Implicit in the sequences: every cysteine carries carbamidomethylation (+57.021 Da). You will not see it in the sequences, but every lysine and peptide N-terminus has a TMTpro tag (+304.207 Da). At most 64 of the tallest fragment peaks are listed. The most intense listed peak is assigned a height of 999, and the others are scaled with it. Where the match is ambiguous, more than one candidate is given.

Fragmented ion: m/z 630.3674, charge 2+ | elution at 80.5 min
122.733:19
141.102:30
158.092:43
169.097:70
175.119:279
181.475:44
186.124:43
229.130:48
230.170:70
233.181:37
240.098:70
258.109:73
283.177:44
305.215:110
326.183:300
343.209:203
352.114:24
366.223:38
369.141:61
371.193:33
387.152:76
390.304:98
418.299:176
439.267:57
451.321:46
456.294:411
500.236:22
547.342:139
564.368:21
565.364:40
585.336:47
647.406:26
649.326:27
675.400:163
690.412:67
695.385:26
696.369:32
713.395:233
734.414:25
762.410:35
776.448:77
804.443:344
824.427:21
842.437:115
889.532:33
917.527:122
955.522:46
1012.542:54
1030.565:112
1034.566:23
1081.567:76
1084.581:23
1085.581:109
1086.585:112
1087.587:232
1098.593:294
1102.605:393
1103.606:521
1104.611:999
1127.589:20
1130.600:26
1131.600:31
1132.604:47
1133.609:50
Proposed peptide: LEQELPAR (prob. 0.50) / IEQELPAR (prob. 0.50)
The sequence fits with Ile and with Leu.
Observed mass: 1258.720 Da
Assignments (best match): y1-NH3 158.092, y1 175.119, y2-NH3 229.130, tag ion 305.215, y3-NH3 326.183, y3 343.209, int(EQE-H2O) 369.141, int(QEL) 371.193, int(EQE) 387.152, a1 390.304, b1 418.299, y4-NH3 439.267, y4 456.294, int(EQEL) 500.236, b2 547.342, y5 585.336, a3 647.406, b3 675.400, y6-H2O 695.385, y6-NH3 696.369, y6 713.395, a4 776.448, b4 804.443, y7-H2O 824.427, y7 842.437, a5 889.532, b5 917.527

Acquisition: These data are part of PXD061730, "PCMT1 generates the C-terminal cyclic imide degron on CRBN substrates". Organisms in this study: Homo sapiens and Mus musculus. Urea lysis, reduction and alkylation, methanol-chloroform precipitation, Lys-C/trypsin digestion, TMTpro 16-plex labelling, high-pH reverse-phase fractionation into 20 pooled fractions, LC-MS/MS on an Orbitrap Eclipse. The digestion used trypsin. Tandem mass spectra were obtained on Orbitrap Eclipse by means of HCD fragmentation.